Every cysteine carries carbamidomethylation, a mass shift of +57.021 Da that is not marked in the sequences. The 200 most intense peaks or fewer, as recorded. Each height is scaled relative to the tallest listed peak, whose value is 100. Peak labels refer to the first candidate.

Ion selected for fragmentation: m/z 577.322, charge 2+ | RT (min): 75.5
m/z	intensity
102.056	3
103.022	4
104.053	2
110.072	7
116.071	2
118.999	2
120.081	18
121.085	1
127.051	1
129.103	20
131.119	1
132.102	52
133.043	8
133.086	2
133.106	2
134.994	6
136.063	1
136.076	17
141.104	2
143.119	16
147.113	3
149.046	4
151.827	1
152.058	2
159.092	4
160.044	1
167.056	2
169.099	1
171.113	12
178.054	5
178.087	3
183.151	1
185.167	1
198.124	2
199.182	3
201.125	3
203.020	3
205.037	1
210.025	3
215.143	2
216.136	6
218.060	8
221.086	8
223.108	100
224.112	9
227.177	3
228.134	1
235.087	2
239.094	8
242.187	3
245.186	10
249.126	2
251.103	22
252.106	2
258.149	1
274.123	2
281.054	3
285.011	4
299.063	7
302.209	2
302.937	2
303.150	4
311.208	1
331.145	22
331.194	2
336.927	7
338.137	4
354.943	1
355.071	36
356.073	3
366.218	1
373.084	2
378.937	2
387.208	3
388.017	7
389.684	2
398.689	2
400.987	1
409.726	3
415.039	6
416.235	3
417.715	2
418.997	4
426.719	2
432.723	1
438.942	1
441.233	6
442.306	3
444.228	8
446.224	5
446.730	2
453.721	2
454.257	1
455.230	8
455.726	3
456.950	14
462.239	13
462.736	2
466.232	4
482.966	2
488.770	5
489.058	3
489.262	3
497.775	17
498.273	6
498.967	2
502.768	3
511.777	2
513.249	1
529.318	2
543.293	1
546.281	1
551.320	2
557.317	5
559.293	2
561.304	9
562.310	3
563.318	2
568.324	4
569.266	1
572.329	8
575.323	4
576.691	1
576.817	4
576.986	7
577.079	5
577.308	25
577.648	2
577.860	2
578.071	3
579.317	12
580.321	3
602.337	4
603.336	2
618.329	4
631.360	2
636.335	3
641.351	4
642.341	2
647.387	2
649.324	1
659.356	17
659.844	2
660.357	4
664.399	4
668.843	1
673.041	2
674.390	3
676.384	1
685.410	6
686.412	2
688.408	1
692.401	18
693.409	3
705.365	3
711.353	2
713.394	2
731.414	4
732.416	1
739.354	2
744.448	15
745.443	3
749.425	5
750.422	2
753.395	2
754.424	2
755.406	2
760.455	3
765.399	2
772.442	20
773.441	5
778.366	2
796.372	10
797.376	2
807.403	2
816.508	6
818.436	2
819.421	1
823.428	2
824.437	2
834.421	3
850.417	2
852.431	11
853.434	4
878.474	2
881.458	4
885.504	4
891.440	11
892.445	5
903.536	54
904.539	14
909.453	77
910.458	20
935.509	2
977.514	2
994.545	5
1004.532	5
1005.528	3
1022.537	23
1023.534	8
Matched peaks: 132.102 y(1), 133.043 immonium C(cam), 133.106 y(1) M+1, 136.076 immonium Y, 143.119 internal GL-28, 171.113 internal GL, 198.124 internal SK-18, 216.136 internal SK, 218.060 internal CG, 223.108 a(2), 224.112 a(2) M+1, 227.177 y(2)-18, 242.187 internal KL, 245.186 y(2), 251.103 b(2), 252.106 b(2) M+1, 274.123 internal LC, 302.209 y(3), 331.145 internal LCG, 338.137 b(3), 387.208 internal LLC, 417.715 b(7)-18^2, 426.719 b(7)^2, 442.306 internal SKLL, 444.228 y(4)-18, 446.224 b(8)-18^2, 446.730 b(8)-18^2 M+1, 455.230 b(8)^2, 462.239 y(4), 466.232 b(4), 502.768 b(9)-18^2, 511.777 b(9)^2, 551.320 a(5), 561.304 b(5)-18, 562.310 b(5)-18 M+1, 563.318 b(5)-18 M+2, 575.323 y(5), 579.317 b(5), 580.321 b(5) M+1, 674.390 b(6)-18, 688.408 y(6), 692.401 b(6), 693.409 b(6) M+1, 816.508 y(7), 824.437 a(7), 834.421 b(7)-18, 852.431 b(7), 853.434 b(7) M+1, 881.458 a(8), 891.440 b(8)-18, 892.445 b(8)-18 M+1, 903.536 y(8), 904.539 y(8) M+1, 909.453 b(8), 910.458 b(8) M+1, 994.545 a(9), 1004.532 b(9)-18, 1005.528 b(9)-18 M+1, 1022.537 b(9), 1023.534 b(9) M+1
Peptide: SYSKLLCGLL
Chance of being right: 0.99
Modifications: only the fixed ones
Chemical formula: C52H88N12O15S
Calculated mass: 1152.6213 Da
Explained intensity: 54%
Backbone bonds with an ion: 8 of 9
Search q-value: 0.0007
Organism: Homo sapiens
Precursor neutral mass: 1152.629 Da
Termini: one end was not made by the enzyme
Residues the ladder does not order: S1-Y2

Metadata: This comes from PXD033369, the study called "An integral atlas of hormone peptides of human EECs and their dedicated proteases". Organism: Homo sapiens. Human ileum-derived organoids with doxycycline-inducible NEUROG3 were differentiated into enteroendocrine cells to study prohormone processing. CRISPR-Cas9 knockouts of hormone-processing proteases (PCSK1, PCSK2, PCSK1/PCSK2, CPE, CPB1 and others) were compared with parental and wild-type sibling clones by peptidomics of intracellular lysates and stimulated secretomes, in technical triplicates. Sample details: genotype: PCSK1 knockout. Proteins were digested with trypsin. Data were collected on Orbitrap Exploris 480.